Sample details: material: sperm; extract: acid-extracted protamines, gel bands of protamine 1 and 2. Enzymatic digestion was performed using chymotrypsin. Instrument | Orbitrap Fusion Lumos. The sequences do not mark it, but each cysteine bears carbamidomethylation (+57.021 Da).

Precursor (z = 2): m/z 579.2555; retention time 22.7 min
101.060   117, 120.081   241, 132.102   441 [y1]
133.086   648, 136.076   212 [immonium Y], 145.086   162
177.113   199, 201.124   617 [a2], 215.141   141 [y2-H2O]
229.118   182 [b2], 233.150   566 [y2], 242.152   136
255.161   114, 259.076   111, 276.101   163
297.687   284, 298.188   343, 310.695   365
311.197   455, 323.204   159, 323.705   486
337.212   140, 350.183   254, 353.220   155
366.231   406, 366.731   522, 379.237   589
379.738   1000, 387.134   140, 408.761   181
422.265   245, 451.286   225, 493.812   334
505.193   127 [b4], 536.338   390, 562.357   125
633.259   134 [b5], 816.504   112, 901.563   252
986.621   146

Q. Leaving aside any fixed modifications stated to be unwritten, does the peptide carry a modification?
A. Yes (oxidation on M4).

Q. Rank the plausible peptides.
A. DLEM(+15.99)QYETL (confident, 99%)